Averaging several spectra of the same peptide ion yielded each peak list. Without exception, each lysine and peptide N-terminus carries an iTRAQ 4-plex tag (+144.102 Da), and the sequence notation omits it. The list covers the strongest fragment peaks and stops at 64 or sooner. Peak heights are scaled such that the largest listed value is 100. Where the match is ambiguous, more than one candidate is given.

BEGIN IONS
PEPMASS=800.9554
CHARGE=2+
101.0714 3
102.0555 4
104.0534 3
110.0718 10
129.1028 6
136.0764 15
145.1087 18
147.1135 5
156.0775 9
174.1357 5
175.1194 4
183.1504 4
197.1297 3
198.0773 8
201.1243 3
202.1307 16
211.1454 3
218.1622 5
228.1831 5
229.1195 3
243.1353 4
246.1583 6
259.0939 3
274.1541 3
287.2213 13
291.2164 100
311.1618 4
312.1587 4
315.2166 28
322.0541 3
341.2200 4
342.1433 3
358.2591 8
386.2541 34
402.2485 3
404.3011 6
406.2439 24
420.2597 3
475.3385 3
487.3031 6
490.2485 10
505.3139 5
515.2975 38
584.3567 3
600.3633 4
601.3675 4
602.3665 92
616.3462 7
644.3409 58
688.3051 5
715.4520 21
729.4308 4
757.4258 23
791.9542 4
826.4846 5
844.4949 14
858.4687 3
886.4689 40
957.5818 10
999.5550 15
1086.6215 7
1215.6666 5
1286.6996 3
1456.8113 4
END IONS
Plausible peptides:
* GLAEEIELPVDK (confident)
Chemical formula: C66[13C]6H121N15[15N]2O23
Calculated monoisotopic mass: 1599.8963 Da
Cleavages seen: 11 of 11
Order not shown by the fragments: none
Labelled peaks: 102.06 [Imm-E]; 145.11 [whole tag]; 174.14 [a1+]; 183.15 [int LP-CO]; 197.13 [int PV]; 202.13 [b1+]; 211.15 [int LP]; 243.14 [int EI]; 259.09 [int EE]; 287.22 [a2+]; 291.22 [y1+]; 312.16 [int PVD]; 315.22 [b2+]; 358.26 [a3+]; 386.25 [b3+]; 406.24 [y2+]; 487.30 [y3-H2O+]; 505.31 [y3+]; 515.30 [b4+]; 584.36 [y4-H2O+]; 602.37 [y4+]; 616.35 [a5+]; 644.34 [b5+]; 715.45 [y5+]; 729.43 [a6+]; 757.43 [b6+]; 791.95 [precursor-H2O++]; 826.48 [y6-H2O+]; 844.49 [y6+]; 858.47 [a7+]; 886.47 [b7+]; 957.58 [y7+]; 999.56 [b8+]; 1086.62 [y8+]; 1215.67 [y9+]; 1286.70 [y10+]

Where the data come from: Species sampled: Plasmodium falciparum. Fragmentation: HCD.